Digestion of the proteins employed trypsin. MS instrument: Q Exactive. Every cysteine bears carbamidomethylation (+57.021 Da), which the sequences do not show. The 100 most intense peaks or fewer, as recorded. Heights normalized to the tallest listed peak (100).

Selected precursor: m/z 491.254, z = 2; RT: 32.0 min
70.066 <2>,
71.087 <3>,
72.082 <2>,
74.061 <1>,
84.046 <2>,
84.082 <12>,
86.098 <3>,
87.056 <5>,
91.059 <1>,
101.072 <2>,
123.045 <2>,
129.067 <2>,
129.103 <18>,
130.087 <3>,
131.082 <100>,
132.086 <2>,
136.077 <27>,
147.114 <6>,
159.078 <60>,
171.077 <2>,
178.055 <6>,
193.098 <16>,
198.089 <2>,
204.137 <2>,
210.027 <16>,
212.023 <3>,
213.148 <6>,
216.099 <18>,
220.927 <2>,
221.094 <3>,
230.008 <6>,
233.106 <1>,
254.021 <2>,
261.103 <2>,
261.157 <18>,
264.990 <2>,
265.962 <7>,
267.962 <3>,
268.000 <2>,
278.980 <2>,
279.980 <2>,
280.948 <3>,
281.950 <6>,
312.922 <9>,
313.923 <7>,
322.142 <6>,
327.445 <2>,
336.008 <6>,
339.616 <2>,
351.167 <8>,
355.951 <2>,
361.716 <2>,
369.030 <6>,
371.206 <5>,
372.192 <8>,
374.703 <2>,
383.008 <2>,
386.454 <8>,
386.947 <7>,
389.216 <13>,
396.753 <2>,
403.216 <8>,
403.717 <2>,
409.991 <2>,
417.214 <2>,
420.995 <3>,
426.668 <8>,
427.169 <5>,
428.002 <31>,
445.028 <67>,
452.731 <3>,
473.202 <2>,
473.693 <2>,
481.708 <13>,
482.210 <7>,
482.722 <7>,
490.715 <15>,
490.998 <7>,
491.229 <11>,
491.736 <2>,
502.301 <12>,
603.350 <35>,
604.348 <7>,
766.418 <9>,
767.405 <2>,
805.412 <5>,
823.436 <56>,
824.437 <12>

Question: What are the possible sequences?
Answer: SAGYTLQGGK (confident)

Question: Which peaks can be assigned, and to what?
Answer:
m/z 74.061: immonium T
m/z 84.046: immonium Q-NH3
m/z 84.082: immonium K-NH3
m/z 86.098: immonium L/I
m/z 101.072: immonium Q
m/z 129.067: internal AG
m/z 129.103: y1-H2O
m/z 130.087: y1-NH3
m/z 131.082: a2
m/z 132.086: a2+i
m/z 136.077: immonium Y
m/z 147.114: y1
m/z 159.078: b2
m/z 193.098: internal GY-CO
m/z 198.089: b3-H2O
m/z 204.137: y2
m/z 216.099: b3
m/z 221.094: internal GY
m/z 261.157: y3
m/z 322.142: internal GYT
m/z 371.206: y4-H2O
m/z 372.192: y4-NH3
m/z 374.703: y7-H2O²⁺
m/z 389.216: y4
m/z 403.216: y8-H2O²⁺
m/z 403.717: y8-H2O²⁺+i
m/z 502.301: y5
m/z 603.350: y6
m/z 604.348: y6+i
m/z 766.418: y7
m/z 823.436: y8
m/z 824.437: y8+i

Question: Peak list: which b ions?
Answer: b2 and b3.

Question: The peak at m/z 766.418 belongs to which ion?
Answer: The ion y7 accounts for m/z 766.418: the last 7 residues (YTLQGGK), charge 1+.

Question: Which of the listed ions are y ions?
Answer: y1, y2, y3, y4, y5, y6, y7 and y8.